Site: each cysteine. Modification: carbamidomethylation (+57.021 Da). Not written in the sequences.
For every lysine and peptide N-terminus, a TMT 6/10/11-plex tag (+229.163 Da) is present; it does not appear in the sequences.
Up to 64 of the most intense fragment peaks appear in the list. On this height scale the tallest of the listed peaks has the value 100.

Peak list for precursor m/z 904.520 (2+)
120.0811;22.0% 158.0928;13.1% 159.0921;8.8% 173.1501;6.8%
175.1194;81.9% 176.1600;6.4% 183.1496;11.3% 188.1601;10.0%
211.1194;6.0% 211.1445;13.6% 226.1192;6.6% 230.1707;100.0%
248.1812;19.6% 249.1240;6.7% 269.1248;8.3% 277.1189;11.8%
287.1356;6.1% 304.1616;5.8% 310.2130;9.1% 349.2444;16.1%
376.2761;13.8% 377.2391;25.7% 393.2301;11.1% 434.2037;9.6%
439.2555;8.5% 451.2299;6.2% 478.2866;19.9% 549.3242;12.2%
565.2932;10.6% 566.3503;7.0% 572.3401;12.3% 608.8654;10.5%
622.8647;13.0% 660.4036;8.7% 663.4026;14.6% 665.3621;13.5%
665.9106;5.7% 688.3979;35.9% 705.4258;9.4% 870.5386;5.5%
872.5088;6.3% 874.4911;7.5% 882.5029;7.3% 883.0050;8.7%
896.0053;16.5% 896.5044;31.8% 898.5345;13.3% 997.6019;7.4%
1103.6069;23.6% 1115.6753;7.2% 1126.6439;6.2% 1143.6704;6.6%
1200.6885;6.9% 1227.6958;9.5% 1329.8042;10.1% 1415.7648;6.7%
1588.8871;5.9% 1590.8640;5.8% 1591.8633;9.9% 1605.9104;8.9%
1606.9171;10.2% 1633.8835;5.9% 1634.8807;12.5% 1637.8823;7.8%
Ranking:
1. FTARPLVETIFER (prob. 99%)
Chemical formula: C81[13C]4H135N20[15N]O22
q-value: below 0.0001
Organism: Mus musculus
Precursor neutral mass: 1807.025 Da
Order taken from the database: P5-E8
Marked peaks:
120.0811;22.0% [F immonium] 158.0928;13.1% [y1-NH3] 159.0921;8.8% [?] 173.1501;6.8% [?]
175.1194;81.9% [y1] 176.1600;6.4% [?] 183.1496;11.3% [int. PL-CO] 188.1601;10.0% [?]
211.1194;6.0% [?] 211.1445;13.6% [int. PL] 226.1192;6.6% [?] 230.1707;100.0% [tag ion]
248.1812;19.6% [?] 249.1240;6.7% [int. FE-CO] 269.1248;8.3% [?] 277.1189;11.8% [int. FE]
287.1356;6.1% [y2-NH3] 304.1616;5.8% [y2] 310.2130;9.1% [int. PLV] 349.2444;16.1% [a1]
376.2761;13.8% [?] 377.2391;25.7% [b1] 393.2301;11.1% [?] 434.2037;9.6% [y3-NH3]
439.2555;8.5% [int. PLVE] 451.2299;6.2% [y3] 478.2866;19.9% [b2] 549.3242;12.2% [b3]
565.2932;10.6% [?] 566.3503;7.0% [?] 572.3401;12.3% [b8^2+] 608.8654;10.5% [?]
622.8647;13.0% [b9^2+] 660.4036;8.7% [?] 663.4026;14.6% [?] 665.3621;13.5% [y5]
665.9106;5.7% [?] 688.3979;35.9% [b4-NH3] 705.4258;9.4% [b4] 870.5386;5.5% [?]
872.5088;6.3% [?] 874.4911;7.5% [?] 882.5029;7.3% [?] 883.0050;8.7% [?]
896.0053;16.5% [parent-NH3^2+] 896.5044;31.8% [parent-NH3^2+ M+1] 898.5345;13.3% [b6-NH3] 997.6019;7.4% [b7-NH3]
1103.6069;23.6% [y9] 1115.6753;7.2% [a8] 1126.6439;6.2% [b8-NH3] 1143.6704;6.6% [b8]
1200.6885;6.9% [?] 1227.6958;9.5% [b9-NH3] 1329.8042;10.1% [?] 1415.7648;6.7% [?]
1588.8871;5.9% [?] 1590.8640;5.8% [?] 1591.8633;9.9% [?] 1605.9104;8.9% [?]
1606.9171;10.2% [?] 1633.8835;5.9% [?] 1634.8807;12.5% [?] 1637.8823;7.8% [?]

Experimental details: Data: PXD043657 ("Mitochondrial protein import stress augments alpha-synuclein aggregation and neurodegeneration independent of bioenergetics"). The sample was prepared from Mus musculus. Experimental condition: material: spinal cord, Triton X-100 insoluble fraction; extract: 0.5% Triton X-100 insoluble fraction. enzyme=trypsin. Instrument of acquisition: Orbitrap Fusion Lumos.